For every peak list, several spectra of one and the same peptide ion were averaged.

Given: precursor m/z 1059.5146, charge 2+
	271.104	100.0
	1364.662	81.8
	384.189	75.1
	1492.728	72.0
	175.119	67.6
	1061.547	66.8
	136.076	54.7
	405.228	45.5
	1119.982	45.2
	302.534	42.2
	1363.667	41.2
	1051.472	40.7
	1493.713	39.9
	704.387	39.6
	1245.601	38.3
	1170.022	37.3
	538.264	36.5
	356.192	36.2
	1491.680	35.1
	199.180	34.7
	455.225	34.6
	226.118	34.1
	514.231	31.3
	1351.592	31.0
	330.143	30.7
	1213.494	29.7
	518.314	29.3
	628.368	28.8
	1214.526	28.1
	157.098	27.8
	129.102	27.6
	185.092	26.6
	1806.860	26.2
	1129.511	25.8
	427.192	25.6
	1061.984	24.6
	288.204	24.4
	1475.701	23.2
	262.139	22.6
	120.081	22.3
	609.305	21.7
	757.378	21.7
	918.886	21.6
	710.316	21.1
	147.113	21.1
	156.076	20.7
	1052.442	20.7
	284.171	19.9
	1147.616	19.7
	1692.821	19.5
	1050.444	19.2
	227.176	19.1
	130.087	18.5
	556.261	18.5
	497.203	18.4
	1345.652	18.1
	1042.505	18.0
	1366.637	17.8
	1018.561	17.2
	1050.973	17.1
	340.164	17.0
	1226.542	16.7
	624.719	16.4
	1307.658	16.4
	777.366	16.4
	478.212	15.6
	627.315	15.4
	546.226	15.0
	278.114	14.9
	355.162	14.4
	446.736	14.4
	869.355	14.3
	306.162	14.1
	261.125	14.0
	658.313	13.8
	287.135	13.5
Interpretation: SPQNSIQGC(+57.02)QSQVWIVMR
Estimated confidence: very strong, 99%
Mods: carbamidomethylation on C9; Elemental formula: C89H144N28O28S2; Calculated monoisotopic mass: 2117.0146 Da; Share of listed intensity explained: 26%; Bonds covered: 11 of 17; Protein: Cysteine desulfuration protein SufE (sufE, P76194); Protein's organism: Escherichia coli; Order not fixed by the main ion series: S1-P2, Q3-N4, G8-Q10, S11-V13
Fragment annotation: 175.119 [y1+]; 306.162 [y2+]; 405.228 [y3+]; 518.314 [y4+]; 704.387 [y5+]; 1018.561 [y8+]; 1363.667 [y11+]; 1491.680 [y12+]; 185.092 [b2+]; 427.192 [b4+]; 514.231 [b5+]; 627.315 [b6+]; 1345.652 [y11-H2O+]; 497.203 [b5-NH3+]; 609.305 [b6-H2O+]; 157.098 [a2+]; 1050.973 [precursor-NH3++]; 330.143 [int(QNS)]; 340.164 [int(PQN)]; 1051.472 [precursor-NH3++ isotope]

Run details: Sample from Escherichia coli. Peptide fragmentation: HCD.